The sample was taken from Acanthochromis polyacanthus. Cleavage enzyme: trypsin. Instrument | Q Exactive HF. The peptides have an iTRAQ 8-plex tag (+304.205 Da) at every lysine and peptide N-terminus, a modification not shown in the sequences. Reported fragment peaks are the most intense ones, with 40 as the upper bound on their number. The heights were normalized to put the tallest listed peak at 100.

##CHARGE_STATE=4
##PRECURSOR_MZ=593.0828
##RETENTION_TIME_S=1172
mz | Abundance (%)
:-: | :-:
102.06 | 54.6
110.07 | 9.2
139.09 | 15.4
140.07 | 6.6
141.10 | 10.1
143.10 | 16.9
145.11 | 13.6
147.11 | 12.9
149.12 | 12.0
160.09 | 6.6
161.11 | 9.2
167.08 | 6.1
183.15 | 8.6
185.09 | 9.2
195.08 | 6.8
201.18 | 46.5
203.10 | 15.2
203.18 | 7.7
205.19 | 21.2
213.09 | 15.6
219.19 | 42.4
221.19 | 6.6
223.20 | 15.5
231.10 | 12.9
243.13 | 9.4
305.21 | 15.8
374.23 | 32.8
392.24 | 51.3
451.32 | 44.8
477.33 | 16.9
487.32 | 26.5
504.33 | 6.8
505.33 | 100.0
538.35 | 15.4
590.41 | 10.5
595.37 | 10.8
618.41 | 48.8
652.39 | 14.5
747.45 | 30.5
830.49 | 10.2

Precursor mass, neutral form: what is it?
2368.302 Da, found by subtracting 1.00728 from the m/z and multiplying the difference by 4.

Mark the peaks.
451.32: y1
538.35: y2
595.37: y3
652.39: y4
392.24: b1
505.33: b2
618.41: b3
747.45: b4
487.32: b2-H2O
830.49: b5-H2O
477.33: a2
590.41: a3
203.10: internal ET-CO
213.09: internal ET-H2O
231.10: internal ET
243.13: internal LE
102.06: E immonium
305.21: intact tag

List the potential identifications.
{"SLLETEESRPIGTGGSK": "very strong"}